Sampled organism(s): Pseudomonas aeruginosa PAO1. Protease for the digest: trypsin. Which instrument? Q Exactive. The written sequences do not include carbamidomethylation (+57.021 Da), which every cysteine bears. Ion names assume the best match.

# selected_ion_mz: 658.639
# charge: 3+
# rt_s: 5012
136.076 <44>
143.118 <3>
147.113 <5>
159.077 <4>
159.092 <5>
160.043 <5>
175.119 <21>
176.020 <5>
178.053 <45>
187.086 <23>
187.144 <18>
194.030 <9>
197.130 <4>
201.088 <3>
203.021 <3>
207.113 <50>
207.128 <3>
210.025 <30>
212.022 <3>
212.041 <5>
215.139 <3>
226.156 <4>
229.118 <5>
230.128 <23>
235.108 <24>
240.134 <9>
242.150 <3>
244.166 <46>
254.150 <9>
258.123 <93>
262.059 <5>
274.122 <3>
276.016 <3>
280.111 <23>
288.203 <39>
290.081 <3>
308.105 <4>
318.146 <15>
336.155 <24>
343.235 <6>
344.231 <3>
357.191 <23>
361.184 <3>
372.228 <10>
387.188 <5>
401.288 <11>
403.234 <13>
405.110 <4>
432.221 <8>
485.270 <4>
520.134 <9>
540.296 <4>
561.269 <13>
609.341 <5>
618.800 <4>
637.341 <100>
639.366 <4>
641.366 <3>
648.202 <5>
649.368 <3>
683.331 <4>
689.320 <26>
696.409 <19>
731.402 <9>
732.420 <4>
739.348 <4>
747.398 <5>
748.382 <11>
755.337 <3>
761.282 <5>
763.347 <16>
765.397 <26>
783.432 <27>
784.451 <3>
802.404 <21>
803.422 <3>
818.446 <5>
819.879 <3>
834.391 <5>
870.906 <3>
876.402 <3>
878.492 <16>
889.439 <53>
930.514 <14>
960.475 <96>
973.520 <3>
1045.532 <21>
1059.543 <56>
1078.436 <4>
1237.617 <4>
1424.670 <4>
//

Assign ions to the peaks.
y5+ 637.341, a2+ 207.113, Y immonium 136.076, y2+ 288.203, y6+ 765.397, b3+ 336.155, b2+ 235.108, y1+ 175.119, y7+ 878.492, y12++ 763.347, b3-H2O+ 318.146, y3+ 403.234, y6-NH3+ 748.382, internal-CEDD 520.134, y6-H2O+ 747.398, y10++ 618.800, y11++ 683.331, internal-CED 405.110, y4+ 540.296, y13++ 819.879

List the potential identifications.
* AYTLCEDDQIQPHDLR, probability 99%

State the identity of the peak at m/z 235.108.
mz=235.108; ion=b2+; description=the first 2 residues (AY), charge 1+